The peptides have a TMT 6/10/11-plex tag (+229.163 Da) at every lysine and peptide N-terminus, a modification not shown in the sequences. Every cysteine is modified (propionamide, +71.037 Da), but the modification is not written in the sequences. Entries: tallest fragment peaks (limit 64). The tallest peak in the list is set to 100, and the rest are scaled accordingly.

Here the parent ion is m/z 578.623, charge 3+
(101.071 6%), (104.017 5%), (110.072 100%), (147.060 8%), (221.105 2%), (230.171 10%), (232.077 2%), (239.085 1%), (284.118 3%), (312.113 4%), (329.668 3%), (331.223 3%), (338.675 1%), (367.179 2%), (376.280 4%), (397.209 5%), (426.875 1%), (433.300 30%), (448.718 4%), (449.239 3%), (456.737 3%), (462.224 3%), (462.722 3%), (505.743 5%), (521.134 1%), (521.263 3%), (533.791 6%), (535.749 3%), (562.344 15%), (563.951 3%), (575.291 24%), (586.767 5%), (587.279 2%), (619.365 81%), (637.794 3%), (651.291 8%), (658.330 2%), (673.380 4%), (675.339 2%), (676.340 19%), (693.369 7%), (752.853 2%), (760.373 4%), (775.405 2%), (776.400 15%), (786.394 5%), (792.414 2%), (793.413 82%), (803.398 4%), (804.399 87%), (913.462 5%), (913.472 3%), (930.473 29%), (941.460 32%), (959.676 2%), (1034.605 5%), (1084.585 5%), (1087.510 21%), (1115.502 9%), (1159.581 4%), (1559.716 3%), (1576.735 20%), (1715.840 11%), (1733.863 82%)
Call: TEDTQHCGEGK - 99%
Elemental formula: C65[13C]8H118N18[15N]2O26S
Calculated mass: 1732.8456 Da
Matched intensity: 84%
Bond coverage: 9 of 10
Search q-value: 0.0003
Precursor neutral mass: 1732.847 Da
Marked peaks:
(101.071 6%) = Imm-Q, (104.017 5%) = unknown, (110.072 100%) = Imm-H, (147.060 8%) = unknown, (221.105 2%) = unknown, (230.171 10%) = tag ion, (232.077 2%) = internal CG, (239.085 1%) = unknown, (284.118 3%) = internal HC-CO, (312.113 4%) = internal HC, (329.668 3%) = unknown, (331.223 3%) = b1, (338.675 1%) = unknown, (367.179 2%) = unknown, (376.280 4%) = y1, (397.209 5%) = y5^2+, (426.875 1%) = unknown, (433.300 30%) = y2, (448.718 4%) = unknown, (449.239 3%) = unknown, (456.737 3%) = y6-H2O^2+, (462.224 3%) = b6-H2O^2+, (462.722 3%) = b6-NH3^2+, (505.743 5%) = unknown, (521.134 1%) = unknown, (521.263 3%) = unknown, (533.791 6%) = unknown, (535.749 3%) = unknown, (562.344 15%) = y3, (563.951 3%) = unknown, (575.291 24%) = b3, (586.767 5%) = b8^2+, (587.279 2%) = unknown, (619.365 81%) = y4, (637.794 3%) = unknown, (651.291 8%) = b9^2+, (658.330 2%) = b4-H2O, (673.380 4%) = unknown, (675.339 2%) = unknown, (676.340 19%) = b4, (693.369 7%) = unknown, (752.853 2%) = unknown, (760.373 4%) = unknown, (775.405 2%) = y5-H2O, (776.400 15%) = a5, (786.394 5%) = b5-H2O, (792.414 2%) = unknown, (793.413 82%) = y5, (803.398 4%) = unknown, (804.399 87%) = b5, (913.462 5%) = a6, (913.472 3%) = unknown, (930.473 29%) = y6, (941.460 32%) = b6, (959.676 2%) = unknown, (1034.605 5%) = unknown, (1084.585 5%) = unknown, (1087.510 21%) = a7, (1115.502 9%) = b7, (1159.581 4%) = y8, (1559.716 3%) = unknown, (1576.735 20%) = unknown, (1715.840 11%) = unknown, (1733.863 82%) = precursor

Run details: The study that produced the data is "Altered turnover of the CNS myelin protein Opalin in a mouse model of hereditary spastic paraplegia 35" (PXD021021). Species: Mus musculus. Experimental condition: material: brain myelin; mixed conditions: wild type and FA2H knockout at 6, 13 and 17 months. Peptides were generated by digestion with trypsin. MS used: LTQ Orbitrap Velos. The peak lists were processed by MaxQuant, which moves fragments of known charge to their 1+ m/z.